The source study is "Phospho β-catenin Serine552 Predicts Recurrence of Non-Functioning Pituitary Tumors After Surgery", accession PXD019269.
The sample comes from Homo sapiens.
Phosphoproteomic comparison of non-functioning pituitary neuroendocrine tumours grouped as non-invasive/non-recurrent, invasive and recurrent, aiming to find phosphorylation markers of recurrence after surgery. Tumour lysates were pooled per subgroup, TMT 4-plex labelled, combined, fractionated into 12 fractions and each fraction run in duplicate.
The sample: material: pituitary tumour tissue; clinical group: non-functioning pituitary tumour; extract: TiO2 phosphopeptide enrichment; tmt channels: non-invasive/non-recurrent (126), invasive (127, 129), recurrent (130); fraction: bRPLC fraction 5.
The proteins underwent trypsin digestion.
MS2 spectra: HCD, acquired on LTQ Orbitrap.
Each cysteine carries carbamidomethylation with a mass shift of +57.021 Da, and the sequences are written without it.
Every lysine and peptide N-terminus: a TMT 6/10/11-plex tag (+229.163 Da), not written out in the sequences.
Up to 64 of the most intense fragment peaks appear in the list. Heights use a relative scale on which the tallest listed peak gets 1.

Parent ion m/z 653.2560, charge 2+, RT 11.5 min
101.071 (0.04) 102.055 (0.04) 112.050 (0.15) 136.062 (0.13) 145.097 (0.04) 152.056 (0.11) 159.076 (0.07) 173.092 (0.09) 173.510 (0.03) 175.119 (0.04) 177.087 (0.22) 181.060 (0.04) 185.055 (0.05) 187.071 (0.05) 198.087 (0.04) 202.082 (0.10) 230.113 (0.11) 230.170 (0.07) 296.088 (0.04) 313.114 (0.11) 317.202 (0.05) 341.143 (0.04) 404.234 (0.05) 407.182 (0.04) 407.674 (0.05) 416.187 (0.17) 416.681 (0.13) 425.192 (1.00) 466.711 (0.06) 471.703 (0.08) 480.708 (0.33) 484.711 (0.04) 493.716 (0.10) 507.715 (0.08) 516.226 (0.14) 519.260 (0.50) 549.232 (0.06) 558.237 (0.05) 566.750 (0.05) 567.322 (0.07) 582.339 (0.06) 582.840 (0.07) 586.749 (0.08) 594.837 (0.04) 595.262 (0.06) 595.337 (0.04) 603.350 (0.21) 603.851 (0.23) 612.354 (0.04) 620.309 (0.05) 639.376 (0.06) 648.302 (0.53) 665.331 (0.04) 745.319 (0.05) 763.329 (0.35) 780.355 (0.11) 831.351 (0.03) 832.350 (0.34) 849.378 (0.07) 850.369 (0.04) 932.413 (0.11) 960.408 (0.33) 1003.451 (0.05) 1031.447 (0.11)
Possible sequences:
1. SSDEDS(ph)QATG (99%)
Theoretical neutral mass: 1304.4972 Da | Share of listed intensity explained: 37% | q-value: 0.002 | Species: Homo sapiens | Measured neutral mass: 1304.497 Da | Stretches of unproven order: S6-A8, T9-G10
Fragment ions: b4+ (648.302), b3+ (519.260), b5+ (763.329), b6-H3PO4+ (832.350), b7-H3PO4+ (960.408), y2+ (177.087), b8-H3PO4+ (1031.447), y3-H2O+ (230.113), y2-H2O+ (159.076), cleaved tag (230.170), b5-H2O+ (745.319), a4+ (620.309), b1+ (317.202), b2+ (404.234), immonium E (102.055), immonium Q (101.071)